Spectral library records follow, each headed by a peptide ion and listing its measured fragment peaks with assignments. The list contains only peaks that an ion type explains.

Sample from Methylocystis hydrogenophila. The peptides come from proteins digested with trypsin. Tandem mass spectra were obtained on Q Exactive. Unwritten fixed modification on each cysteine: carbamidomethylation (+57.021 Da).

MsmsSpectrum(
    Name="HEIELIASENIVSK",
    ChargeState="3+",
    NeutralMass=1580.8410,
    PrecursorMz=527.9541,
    peak_list=[(110.072, 28, "imm H"), (129.102, 20, "y1-H2O"), (130.086, 7, "y1-NH3"), (147.113, 12, "y1"), (159.076, 14, "AS internal"), (185.165, 8, "IV-CO internal"), (187.107, 5, "VS internal"), (189.087, 5, "SE-CO internal"), (213.160, 5, "IV internal"), (217.082, 6, "SE internal"), (228.135, 7, "NI internal"), (234.145, 17, "y2"), (239.114, 5, "a2"), (267.109, 23, "b2"), (331.124, 9, "SEN internal"), (333.214, 16, "y3"), (357.177, 5, "ENI internal"), (362.183, 8, "b3-H2O"), (380.193, 12, "b3"), (402.161, 5, "ASEN internal"), (444.210, 7, "SENI internal"), (446.296, 5, "y4"), (509.235, 51, "b4"), (560.341, 13, "y5"), (594.325, 16, "a5"), (604.311, 6, "b5-H2O"), (622.320, 100, "b5"), (689.379, 19, "y6"), (735.403, 20, "b6"), (776.415, 38, "y7"), (806.443, 6, "b7"), (829.445, 8, "y8-H2O"), (847.451, 43, "y8"), (942.527, 5, "y9-H2O")]
)
Probability: 99%

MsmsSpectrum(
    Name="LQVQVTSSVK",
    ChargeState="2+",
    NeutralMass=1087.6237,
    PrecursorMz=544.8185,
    peak_list=[(84.045, 17, "imm Q-NH3"), (84.081, 26, "imm K-NH3"), (86.097, 100, "imm L/I"), (101.071, 22, "imm Q"), (129.102, 42, "y1-H2O"), (130.086, 24, "y1-NH3"), (147.113, 40, "y1"), (200.140, 2, "QV-CO internal"), (214.155, 6, "a2"), (225.123, 23, "b2-NH3"), (228.135, 13, "QV internal"), (242.150, 80, "b2"), (327.203, 4, "VQV internal"), (333.213, 2, "y3"), (341.218, 7, "b3"), (420.247, 7, "y4"), (479.272, 12, "y9-H2O++"), (521.293, 18, "y5"), (620.361, 21, "y6"), (731.395, 11, "y7-NH3"), (748.419, 33, "y7"), (829.480, 2, "y8-H2O"), (847.490, 78, "y8"), (958.529, 13, "y9-NH3"), (975.549, 6, "y9")]
)
Probability: 99%

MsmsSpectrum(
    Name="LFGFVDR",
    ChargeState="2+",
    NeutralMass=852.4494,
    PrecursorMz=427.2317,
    peak_list=[(72.081, 3, "imm V"), (86.097, 100, "imm L/I"), (120.081, 72, "imm F"), (158.093, 1, "y1-NH3"), (175.119, 23, "y1"), (177.102, 3, "FG-CO internal"), (205.097, 6, "FG internal"), (233.165, 60, "a2"), (261.159, 8, "b2"), (273.120, 4, "y2-NH3"), (290.145, 2, "y2"), (304.165, 1, "GFV internal"), (318.181, 3, "b3"), (352.166, 2, "FGF internal"), (370.691, 2, "y6++"), (372.189, 3, "y3-NH3"), (389.213, 7, "y3"), (536.282, 6, "y4"), (593.304, 89, "y5"), (740.373, 22, "y6")]
)
Probability: 99%